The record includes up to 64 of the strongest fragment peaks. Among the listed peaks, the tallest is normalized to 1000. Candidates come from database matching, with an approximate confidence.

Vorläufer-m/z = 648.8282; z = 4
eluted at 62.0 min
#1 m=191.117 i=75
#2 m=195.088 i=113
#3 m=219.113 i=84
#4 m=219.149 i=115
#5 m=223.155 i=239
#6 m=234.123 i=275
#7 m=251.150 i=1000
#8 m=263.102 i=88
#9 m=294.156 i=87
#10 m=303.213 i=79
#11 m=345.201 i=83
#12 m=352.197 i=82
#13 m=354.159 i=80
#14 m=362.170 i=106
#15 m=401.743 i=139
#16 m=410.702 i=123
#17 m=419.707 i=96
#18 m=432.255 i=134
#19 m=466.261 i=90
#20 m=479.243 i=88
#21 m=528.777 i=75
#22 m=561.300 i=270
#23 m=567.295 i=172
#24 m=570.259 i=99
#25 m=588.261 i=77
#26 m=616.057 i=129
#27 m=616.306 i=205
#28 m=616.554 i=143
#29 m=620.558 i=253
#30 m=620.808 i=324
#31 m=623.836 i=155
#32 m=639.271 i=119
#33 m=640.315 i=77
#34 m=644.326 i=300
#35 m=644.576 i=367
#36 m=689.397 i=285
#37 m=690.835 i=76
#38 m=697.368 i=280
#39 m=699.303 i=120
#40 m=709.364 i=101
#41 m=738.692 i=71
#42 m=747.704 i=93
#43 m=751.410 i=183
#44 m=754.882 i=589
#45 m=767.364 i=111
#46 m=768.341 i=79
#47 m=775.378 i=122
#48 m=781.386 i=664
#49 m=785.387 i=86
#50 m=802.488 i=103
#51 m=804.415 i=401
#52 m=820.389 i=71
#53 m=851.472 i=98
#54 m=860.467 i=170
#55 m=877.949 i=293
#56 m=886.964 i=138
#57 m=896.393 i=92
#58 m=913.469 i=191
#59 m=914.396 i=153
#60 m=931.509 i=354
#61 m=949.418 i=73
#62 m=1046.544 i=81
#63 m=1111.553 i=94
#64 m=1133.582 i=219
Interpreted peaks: none
Proposed sequence: no confident match
Observed mass: 2591.284 Da

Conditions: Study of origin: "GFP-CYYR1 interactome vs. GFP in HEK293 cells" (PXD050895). Taxon: Homo sapiens. Conditions of this sample: strain: HEK293; material: cell lysate; extract: GFP-Trap affinity pull-down. The enzyme used for digestion was trypsin. Tandem mass spectra were obtained on Q Exactive HF-X by means of HCD fragmentation.